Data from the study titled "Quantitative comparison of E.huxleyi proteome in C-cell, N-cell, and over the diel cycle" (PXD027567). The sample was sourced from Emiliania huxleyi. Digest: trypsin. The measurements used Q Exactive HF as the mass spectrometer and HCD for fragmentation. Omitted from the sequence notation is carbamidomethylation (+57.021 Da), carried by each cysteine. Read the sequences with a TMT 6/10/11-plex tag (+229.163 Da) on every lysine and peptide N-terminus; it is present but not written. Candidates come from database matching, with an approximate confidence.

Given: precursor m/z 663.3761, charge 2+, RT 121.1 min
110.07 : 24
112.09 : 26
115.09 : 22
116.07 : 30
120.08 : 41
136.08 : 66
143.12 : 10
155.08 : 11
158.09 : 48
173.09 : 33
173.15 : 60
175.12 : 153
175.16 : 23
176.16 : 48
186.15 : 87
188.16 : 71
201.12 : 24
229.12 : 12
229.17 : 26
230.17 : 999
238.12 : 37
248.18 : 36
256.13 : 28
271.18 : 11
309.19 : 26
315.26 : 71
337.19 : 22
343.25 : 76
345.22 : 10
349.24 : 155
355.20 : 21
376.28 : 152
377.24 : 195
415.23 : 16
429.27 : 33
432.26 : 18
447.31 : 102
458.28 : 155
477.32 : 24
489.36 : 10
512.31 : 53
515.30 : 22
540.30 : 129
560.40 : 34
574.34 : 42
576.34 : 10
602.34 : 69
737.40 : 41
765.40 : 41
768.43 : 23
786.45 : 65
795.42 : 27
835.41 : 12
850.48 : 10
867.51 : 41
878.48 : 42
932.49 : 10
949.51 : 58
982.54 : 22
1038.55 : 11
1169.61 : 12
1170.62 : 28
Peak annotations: y_1 = 175.12, y_3 = 345.22, y_4 = 432.26, y_8 = 786.45, y_9 = 949.51, b_1 = 377.24, b_2 = 540.30, b_5 = 795.42, b_8 = 1038.55, y_1-NH3 = 158.09, y_2-NH3 = 271.18, y_4-NH3 = 415.23, y_8-H2O = 768.43, y_9-NH3 = 932.49, a_1 = 349.24, a_2 = 512.31, internal-PGT-H2O = 238.12, internal-PGT = 256.13, internal-PGTV = 355.20, imm R-NH3 = 112.09, imm F = 120.08, imm Y = 136.08, intact tag = 230.17
Leading candidate: FYPGTVSGIR
ID confidence: confident, 99%
Modified residues: only the fixed ones; Molecular formula: C59[13C]4H97N14[15N]O16; Calculated mass: 1324.7342 Da; Matched intensity: 58%; Cleavages seen: 7 of 9; Measured neutral mass: 1324.738 Da; Residues whose order the peaks leave open: P3-T5
Probably mixed in: LDGSYLAK (2+), giving y_1 = 376.28, y_2 = 447.31, b_2 = 458.28, b_3 = 515.30, y_3 = 560.40, b_4 = 602.34, b_5 = 765.40, y_6 = 867.51, b_6 = 878.48, y_7 = 982.54